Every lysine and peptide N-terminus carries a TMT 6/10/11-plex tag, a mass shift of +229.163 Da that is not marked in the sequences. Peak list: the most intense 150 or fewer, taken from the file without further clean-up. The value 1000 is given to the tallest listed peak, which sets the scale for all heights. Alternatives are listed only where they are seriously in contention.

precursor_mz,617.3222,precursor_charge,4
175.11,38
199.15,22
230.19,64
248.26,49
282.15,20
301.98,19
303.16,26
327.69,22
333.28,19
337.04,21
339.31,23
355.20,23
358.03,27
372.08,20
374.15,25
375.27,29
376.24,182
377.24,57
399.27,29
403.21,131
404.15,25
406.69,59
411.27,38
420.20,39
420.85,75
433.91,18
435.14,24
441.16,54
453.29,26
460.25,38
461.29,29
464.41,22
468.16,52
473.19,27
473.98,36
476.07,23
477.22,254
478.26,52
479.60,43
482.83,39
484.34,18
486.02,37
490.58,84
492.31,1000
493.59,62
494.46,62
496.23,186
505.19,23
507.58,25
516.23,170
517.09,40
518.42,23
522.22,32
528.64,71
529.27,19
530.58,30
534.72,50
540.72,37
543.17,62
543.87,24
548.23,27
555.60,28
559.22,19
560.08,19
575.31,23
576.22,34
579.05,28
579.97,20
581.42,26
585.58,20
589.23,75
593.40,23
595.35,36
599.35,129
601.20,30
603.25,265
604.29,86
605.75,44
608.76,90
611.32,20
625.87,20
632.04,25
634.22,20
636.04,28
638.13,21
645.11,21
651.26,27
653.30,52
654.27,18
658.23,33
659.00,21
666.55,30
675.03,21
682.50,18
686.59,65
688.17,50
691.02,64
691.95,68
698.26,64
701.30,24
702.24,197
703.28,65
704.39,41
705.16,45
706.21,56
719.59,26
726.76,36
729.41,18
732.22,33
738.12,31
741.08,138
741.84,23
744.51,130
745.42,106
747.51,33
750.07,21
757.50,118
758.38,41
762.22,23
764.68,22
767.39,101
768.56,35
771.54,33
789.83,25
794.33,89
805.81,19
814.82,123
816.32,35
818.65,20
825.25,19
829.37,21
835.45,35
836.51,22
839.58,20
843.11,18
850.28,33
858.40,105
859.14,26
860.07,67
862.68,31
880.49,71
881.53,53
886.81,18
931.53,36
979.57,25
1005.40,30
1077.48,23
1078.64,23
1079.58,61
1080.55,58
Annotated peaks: 175.11 (y1), 403.21 (y3), 404.15 (y3 M+1), 490.58 (y8++), 516.23 (y4), 517.09 (y4 M+1), 575.31 (a3), 603.25 (b3), 604.29 (b3 M+1), 653.30 (y5), 654.27 (y5 M+1), 702.24 (b4), 703.28 (b4 M+1), 741.08 (y13++), 744.51 (b11++), 767.39 (y6), 768.56 (y6 M+1), 794.33 (b12++), 814.82 (y14++), 880.49 (y7), 979.57 (y8)
Suggested sequence: MLEVHFVGDDDVLNHILDR (prob. 99%)
Monoisotopic mass: 2465.2576 Da
Precursor error: +0.9 ppm
Matched intensity: 24%
Protein's organism: Homo sapiens
Precursor neutral mass: 2465.260 Da
Stretches of unproven order: M1-E3, V7-D11, L17-D18

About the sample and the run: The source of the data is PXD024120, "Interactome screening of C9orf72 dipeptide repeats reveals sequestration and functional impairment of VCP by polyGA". The sample originates from Homo sapiens. Recorded for this sample: strain: HEK293T; material: cells; extract: streptavidin pull-down of biotinylated proteins; mixed conditions: BioID2 alone, BioID2-polyGP, -polyGA, -polyPA, -polyGR, -polyPR, pools. Digestion of the proteins employed trypsin. How were the spectra acquired? On Orbitrap Fusion Lumos, using CID. Expect fragment mass errors of up to 0.5 m/z.